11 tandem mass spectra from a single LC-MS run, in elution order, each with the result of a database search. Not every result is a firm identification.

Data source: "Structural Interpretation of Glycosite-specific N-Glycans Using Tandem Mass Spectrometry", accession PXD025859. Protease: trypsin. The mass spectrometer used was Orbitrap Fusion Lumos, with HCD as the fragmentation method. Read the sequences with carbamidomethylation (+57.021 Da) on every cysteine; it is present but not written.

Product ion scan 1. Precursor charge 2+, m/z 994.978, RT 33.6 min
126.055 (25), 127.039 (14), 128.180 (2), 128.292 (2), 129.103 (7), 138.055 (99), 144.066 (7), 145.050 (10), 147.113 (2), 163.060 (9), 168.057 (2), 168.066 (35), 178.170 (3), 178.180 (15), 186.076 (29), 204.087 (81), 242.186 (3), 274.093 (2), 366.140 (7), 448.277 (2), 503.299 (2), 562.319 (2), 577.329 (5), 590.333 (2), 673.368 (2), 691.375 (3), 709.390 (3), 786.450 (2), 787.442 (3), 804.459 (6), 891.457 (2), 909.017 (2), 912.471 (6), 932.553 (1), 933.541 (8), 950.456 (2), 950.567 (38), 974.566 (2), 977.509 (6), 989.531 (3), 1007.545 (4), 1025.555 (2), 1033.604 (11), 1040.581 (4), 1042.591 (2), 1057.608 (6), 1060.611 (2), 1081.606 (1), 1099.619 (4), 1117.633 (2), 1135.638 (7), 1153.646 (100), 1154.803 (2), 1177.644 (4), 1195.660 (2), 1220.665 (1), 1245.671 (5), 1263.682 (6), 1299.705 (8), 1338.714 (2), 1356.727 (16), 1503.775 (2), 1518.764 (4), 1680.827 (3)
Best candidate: LKFN[Glycan:HexNAc2Hex3Fuc1]STIK - 0.90
Calculated monoisotopic mass: 1987.9348 Da
Backbone bonds with an ion: 6 of 7
Matched peaks: 129.103: y1-H2O; 138.055: HexNAc fragment oxonium; 144.066: HexNAc fragment oxonium; 147.113: y1; 168.066: HexNAc-2H2O oxonium; 186.076: HexNAc-H2O oxonium; 204.087: HexNAc oxonium; 242.186: b2; 366.140: HexHexNAc oxonium; 448.277: y4; 503.299: b4; 562.319: y5; 577.329: Y1 2+; 590.333: b5; 673.368: b6-H2O; 691.375: b6; 709.390: y6; 786.450: b7-H2O; 787.442: b7-NH3; 804.459: b7; 950.567: Y0; 1153.646: Y1; 1299.705: Y1+Fuc; 1356.727: Y2; 1518.764: Y3; 1680.827: Y4

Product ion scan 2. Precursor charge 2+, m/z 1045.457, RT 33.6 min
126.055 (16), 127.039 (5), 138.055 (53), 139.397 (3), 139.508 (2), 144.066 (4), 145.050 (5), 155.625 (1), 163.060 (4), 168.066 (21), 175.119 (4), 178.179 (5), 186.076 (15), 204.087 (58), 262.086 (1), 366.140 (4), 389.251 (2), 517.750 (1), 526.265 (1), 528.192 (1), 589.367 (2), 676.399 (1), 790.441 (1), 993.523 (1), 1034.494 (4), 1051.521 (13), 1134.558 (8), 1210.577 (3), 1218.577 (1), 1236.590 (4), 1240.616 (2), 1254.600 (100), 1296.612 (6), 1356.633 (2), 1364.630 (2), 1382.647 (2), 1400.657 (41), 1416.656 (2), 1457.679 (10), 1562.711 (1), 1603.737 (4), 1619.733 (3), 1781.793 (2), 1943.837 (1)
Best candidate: TCN[Glycan:HexNAc2Hex3Fuc1]SSLTLR - 0.90
Calculated monoisotopic mass: 2088.8879 Da
Backbone bonds with an ion: 5 of 8
Matched peaks: 138.055: HexNAc fragment oxonium; 144.066: HexNAc fragment oxonium; 168.066: HexNAc-2H2O oxonium; 175.119: y1; 186.076: HexNAc-H2O oxonium; 204.087: HexNAc oxonium; 262.086: b2; 366.140: HexHexNAc oxonium; 389.251: y3; 526.265: Y0 2+; 528.192: Hex2HexNAc oxonium; 589.367: y5; 676.399: y6; 790.441: y7; 1051.521: Y0; 1254.600: Y1; 1400.657: Y1+Fuc; 1457.679: Y2; 1603.737: Y2+Fuc; 1619.733: Y3; 1781.793: Y4; 1943.837: Y5

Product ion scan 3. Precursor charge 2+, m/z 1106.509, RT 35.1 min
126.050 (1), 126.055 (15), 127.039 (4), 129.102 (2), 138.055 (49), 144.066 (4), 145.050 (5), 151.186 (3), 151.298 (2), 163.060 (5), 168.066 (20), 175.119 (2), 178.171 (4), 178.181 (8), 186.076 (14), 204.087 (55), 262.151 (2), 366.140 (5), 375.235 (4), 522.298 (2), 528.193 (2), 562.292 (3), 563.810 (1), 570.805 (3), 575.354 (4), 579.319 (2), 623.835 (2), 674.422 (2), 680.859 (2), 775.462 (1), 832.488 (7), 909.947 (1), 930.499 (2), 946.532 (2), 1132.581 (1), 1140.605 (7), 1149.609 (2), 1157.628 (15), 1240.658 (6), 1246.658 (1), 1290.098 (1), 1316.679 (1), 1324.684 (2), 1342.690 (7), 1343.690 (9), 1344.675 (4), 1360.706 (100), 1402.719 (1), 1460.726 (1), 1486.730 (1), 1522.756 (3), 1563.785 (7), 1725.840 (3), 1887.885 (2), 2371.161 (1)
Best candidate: NPN[Glycan:HexNAc2Hex4]GTVTVISR - 0.90
Calculated monoisotopic mass: 2210.9901 Da
Backbone bonds with an ion: 9 of 10
Matched peaks: 138.055: HexNAc fragment oxonium; 144.066: HexNAc fragment oxonium; 168.066: HexNAc-2H2O oxonium; 175.119: y1; 186.076: HexNAc-H2O oxonium; 204.087: HexNAc oxonium; 262.151: y2; 366.140: HexHexNAc oxonium; 375.235: y3; 522.298: y10 2+; 528.193: Hex2HexNAc oxonium; 575.354: y5; 579.319: Y0 2+; 674.422: y6; 680.859: Y1 2+; 775.462: y7; 832.488: y8; 946.532: y9; 1157.628: Y0; 1360.706: Y1; 1563.785: Y2; 1725.840: Y3; 1887.885: Y4

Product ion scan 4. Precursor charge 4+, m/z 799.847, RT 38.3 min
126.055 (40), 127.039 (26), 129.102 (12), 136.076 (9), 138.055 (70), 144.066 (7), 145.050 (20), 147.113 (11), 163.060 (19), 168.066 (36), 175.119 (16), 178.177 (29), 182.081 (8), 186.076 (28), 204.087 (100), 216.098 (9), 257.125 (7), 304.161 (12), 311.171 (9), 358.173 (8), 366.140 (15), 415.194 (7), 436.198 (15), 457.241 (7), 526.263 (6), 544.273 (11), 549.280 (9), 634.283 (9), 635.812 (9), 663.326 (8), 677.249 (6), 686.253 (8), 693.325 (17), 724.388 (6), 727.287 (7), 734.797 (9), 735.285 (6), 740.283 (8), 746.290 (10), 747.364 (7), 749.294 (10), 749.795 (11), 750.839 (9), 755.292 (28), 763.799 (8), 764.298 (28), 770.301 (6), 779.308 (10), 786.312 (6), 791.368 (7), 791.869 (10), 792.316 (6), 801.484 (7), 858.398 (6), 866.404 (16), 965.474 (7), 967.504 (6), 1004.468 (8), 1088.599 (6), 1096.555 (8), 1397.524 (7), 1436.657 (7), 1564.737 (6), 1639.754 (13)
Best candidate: unknown

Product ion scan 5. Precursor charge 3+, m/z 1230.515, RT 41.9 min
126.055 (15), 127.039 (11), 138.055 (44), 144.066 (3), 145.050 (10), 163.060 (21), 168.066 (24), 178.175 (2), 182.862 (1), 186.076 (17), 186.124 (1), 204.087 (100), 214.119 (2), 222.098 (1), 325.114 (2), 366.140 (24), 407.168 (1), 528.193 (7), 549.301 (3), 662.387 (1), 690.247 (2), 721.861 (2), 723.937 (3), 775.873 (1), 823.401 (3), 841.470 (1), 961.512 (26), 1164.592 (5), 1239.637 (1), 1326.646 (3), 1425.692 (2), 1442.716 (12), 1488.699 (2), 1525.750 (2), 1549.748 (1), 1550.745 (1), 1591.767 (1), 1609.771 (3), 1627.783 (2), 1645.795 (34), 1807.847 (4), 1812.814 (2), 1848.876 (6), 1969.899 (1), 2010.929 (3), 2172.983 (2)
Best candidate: NVSYNISSTVR carrying about 2450 Da of N-glycan of unsettled composition - 0.90
Matched peaks: 138.055: HexNAc fragment oxonium; 144.066: HexNAc fragment oxonium; 168.066: HexNAc-2H2O oxonium; 186.076: HexNAc-H2O oxonium; 186.124: a2; 204.087: HexNAc oxonium; 214.119: b2; 366.140: HexHexNAc oxonium; 528.193: Hex2HexNAc oxonium; 549.301: y5; 662.387: y6; 721.861: Y1 2+; 823.401: Y2 2+; 1239.637: Y0; 1442.716: Y1; 1645.795: Y2; 1807.847: Y3; 1969.899: Y4

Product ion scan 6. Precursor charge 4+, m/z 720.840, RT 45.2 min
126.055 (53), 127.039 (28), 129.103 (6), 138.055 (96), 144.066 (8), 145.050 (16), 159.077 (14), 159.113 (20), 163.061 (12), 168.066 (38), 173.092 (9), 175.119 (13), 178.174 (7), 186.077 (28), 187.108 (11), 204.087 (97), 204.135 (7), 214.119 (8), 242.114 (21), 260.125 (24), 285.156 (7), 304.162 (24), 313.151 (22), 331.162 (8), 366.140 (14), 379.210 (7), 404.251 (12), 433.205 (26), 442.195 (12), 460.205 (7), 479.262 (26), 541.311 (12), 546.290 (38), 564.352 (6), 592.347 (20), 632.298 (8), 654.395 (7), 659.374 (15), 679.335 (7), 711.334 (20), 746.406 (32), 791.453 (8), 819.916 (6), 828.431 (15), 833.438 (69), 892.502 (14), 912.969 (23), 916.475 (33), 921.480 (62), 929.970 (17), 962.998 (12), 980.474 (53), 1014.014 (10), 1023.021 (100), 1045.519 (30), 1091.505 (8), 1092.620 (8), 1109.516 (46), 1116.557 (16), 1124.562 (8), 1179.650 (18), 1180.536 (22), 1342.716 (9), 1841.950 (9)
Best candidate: SVAQNYSSITHLHSIGK plus an N-glycan near 1038 Da; its composition is open - 0.90
Matched peaks: 129.103: y1-H2O; 138.055: HexNAc fragment oxonium; 144.066: HexNAc fragment oxonium; 159.113: y3 2+; 168.066: HexNAc-2H2O oxonium; 186.077: HexNAc-H2O oxonium; 187.108: b2; 204.087: HexNAc oxonium; 204.135: y2; 366.140: HexHexNAc oxonium; 404.251: y4; 541.311: y5; 654.395: y6; 791.453: y7; 819.916: b15 2+; 828.431: y15 2+; 892.502: y8; 921.480: Y0 2+; 1023.021: Y1 2+; 1092.620: y10; 1124.562: Y2 2+; 1179.650: y11; 1342.716: y12; 1841.950: Y0

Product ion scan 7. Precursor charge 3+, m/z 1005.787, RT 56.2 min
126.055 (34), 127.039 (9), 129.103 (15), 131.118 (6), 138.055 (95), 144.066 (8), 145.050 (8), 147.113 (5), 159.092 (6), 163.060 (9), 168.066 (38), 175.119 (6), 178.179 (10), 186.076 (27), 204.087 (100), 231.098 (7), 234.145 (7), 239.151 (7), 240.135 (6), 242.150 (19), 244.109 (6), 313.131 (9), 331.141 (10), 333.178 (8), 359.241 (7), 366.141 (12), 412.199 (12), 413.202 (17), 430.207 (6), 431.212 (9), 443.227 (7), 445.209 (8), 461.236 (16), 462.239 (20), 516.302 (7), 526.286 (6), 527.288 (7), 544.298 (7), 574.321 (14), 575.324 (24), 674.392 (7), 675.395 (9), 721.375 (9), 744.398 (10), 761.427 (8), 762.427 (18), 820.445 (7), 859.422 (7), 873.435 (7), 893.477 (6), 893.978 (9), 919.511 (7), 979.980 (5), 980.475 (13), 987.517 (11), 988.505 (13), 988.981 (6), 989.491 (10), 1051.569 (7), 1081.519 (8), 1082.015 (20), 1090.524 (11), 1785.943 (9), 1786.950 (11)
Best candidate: no confident match

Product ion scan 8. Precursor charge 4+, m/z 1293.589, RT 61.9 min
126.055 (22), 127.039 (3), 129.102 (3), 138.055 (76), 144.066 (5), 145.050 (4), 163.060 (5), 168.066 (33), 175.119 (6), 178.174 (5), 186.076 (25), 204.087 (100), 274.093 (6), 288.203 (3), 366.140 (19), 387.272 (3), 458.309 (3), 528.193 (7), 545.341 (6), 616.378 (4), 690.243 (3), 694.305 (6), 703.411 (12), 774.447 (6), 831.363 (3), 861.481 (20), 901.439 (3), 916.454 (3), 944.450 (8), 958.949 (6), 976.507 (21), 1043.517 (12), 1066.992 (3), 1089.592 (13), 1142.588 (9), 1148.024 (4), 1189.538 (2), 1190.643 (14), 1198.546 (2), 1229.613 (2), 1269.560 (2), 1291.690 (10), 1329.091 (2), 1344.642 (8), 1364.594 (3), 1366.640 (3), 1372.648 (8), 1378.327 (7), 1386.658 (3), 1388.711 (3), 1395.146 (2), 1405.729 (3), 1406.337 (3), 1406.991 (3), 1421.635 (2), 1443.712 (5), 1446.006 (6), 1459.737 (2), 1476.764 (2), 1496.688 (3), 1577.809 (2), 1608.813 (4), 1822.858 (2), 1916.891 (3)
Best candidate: FSTDKDHLVVSDVKDDDGGTYTCTANTTLDSASASAVLR carrying about 1038 Da of N-glycan of unsettled composition - 0.90
Matched peaks: 138.055: HexNAc fragment oxonium; 144.066: HexNAc fragment oxonium; 168.066: HexNAc-2H2O oxonium; 175.119: y1; 186.076: HexNAc-H2O oxonium; 204.087: HexNAc oxonium; 288.203: y2; 366.140: HexHexNAc oxonium; 387.272: y3; 458.309: y4; 528.193: Hex2HexNAc oxonium; 545.341: y5; 616.378: y6; 694.305: b6; 703.411: y7; 774.447: y8; 831.363: b7; 861.481: y9; 901.439: b16 2+; 916.454: a8; 944.450: b8; 958.949: b17 2+; 976.507: y10; 1043.517: b9; 1089.592: y11; 1142.588: b10; 1148.024: b21 2+; 1189.538: b22-H2O 2+; 1190.643: y12; 1198.546: b22 2+; 1229.613: b11; 1269.560: b23-H2O 2+; 1291.690: y13; 1329.091: b24 2+; 1344.642: b12; 1378.327: Y0 3+; 1388.711: y14-NH3; 1395.146: y27 2+; 1405.729: y14; 1421.635: b26 2+; 1443.712: b13; 1446.006: Y1 3+; 1459.737: y15-NH3; 1476.764: y15; 1577.809: y16; 1916.891: b17

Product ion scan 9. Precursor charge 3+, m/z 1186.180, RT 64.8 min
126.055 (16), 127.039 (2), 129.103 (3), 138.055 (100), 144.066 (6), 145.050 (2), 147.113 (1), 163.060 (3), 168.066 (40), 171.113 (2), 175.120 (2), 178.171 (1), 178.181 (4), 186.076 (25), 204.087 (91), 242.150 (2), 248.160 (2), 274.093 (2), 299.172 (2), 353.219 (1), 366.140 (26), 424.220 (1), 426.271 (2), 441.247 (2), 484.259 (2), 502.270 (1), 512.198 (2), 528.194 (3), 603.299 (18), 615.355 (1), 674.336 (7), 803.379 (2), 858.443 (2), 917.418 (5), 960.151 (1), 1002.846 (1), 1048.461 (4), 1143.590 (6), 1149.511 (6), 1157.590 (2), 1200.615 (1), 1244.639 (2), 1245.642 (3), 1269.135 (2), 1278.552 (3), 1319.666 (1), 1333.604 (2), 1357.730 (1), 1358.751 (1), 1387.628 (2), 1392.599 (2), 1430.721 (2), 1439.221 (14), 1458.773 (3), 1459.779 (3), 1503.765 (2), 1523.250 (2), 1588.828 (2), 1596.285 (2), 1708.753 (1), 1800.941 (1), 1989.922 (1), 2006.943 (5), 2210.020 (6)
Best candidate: AVISMLNETMNEAPEETK carrying about 1550 Da of N-glycan of unsettled composition - 0.90
Matched peaks: 129.103: y1-H2O; 138.055: HexNAc fragment oxonium; 144.066: HexNAc fragment oxonium; 147.113: y1; 168.066: HexNAc-2H2O oxonium; 171.113: b2; 186.076: HexNAc-H2O oxonium; 204.087: HexNAc oxonium; 248.160: y2; 353.219: b4-H2O; 366.140: HexHexNAc oxonium; 484.259: b5-H2O; 502.270: b5; 512.198: HexHexNAcFuc oxonium; 528.194: Hex2HexNAc oxonium; 603.299: y5; 615.355: b6; 674.336: y6; 803.379: y7; 858.443: b8; 917.418: y8; 1048.461: y9; 1149.511: y10; 1278.552: y11; 1333.604: b12; 1387.628: b13-NH3; 1392.599: y12; 2006.943: Y0; 2210.020: Y1

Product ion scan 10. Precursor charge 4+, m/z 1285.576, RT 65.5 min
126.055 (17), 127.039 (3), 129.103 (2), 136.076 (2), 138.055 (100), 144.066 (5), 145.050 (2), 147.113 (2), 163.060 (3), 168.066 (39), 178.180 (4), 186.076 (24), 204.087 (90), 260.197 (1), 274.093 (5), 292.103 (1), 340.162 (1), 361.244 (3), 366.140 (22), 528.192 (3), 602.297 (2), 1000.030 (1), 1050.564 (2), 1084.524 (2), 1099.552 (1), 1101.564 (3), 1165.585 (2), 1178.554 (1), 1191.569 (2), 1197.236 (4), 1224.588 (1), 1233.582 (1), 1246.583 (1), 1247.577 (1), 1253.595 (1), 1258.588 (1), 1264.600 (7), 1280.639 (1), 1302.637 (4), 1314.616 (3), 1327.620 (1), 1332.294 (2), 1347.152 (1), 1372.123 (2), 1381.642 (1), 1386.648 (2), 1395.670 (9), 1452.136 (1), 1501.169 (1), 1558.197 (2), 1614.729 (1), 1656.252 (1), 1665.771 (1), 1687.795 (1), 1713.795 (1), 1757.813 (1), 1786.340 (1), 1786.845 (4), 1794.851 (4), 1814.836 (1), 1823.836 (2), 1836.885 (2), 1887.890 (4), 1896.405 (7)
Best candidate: YPNQVYYRPVDQYSNQNNFVHDCVNITIK, glycosylated (about 1550 Da of glycan, composition uncertain), taking the precursor as the M+1 isotope peak - 0.90
Matched peaks: 129.103: y1-H2O; 136.076: imm Y; 138.055: HexNAc fragment oxonium; 144.066: HexNAc fragment oxonium; 147.113: y1; 168.066: HexNAc-2H2O oxonium; 186.076: HexNAc-H2O oxonium; 204.087: HexNAc oxonium; 260.197: y2; 340.162: internal PNQ; 361.244: y3; 366.140: HexHexNAc oxonium; 528.192: Hex2HexNAc oxonium; 602.297: b5; 1084.524: b8; 1099.552: y9; 1264.600: Y1 3+; 1280.639: b10; 1332.294: Y2 3+; 1395.670: b11; 1501.169: b24 2+; 1558.197: b25 2+; 1614.729: b26 2+; 1656.252: b27-H2O 2+; 1794.851: Y0 2+; 1887.890: b15; 1896.405: Y1 2+

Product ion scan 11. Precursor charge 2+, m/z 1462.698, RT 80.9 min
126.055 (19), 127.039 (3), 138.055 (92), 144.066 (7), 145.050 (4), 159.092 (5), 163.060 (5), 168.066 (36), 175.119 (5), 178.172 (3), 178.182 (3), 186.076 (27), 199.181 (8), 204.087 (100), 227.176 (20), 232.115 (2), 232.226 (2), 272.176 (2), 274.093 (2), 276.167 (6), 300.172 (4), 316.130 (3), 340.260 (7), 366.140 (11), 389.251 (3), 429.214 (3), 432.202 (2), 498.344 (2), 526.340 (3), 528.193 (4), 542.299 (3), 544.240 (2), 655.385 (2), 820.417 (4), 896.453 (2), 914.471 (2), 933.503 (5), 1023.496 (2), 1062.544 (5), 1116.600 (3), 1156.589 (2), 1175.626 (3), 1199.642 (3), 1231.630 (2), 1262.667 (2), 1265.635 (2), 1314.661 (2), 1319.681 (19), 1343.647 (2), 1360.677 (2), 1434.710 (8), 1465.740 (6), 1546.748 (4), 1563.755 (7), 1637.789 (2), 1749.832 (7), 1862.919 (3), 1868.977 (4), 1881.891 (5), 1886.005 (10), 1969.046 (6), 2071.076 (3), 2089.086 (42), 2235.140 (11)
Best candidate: ILIWEDGSLEINN[Glycan:HexNAc2Hex3Fuc1]ITR - 0.90
Calculated monoisotopic mass: 2923.3697 Da
Backbone bonds with an ion: 10 of 15
Matched peaks: 138.055: HexNAc fragment oxonium; 144.066: HexNAc fragment oxonium; 159.092: imm W; 168.066: HexNAc-2H2O oxonium; 175.119: y1; 186.076: HexNAc-H2O oxonium; 199.181: a2; 204.087: HexNAc oxonium; 227.176: b2; 272.176: internal IW-CO; 276.167: y2; 300.172: internal IW; 316.130: internal WE; 340.260: b3; 366.140: HexHexNAc oxonium; 389.251: y3; 429.214: internal IWE; 498.344: a4; 526.340: b4; 528.193: Hex2HexNAc oxonium; 542.299: internal LIWE; 544.240: internal IWED; 655.385: b5; 896.453: b8-H2O; 914.471: b8; 1116.600: y10; 1156.589: b10; 1231.630: y11; 1343.647: y12-NH3; 1360.677: y12; 1546.748: y13; 1886.005: Y0; 2089.086: Y1; 2235.140: Y1+Fuc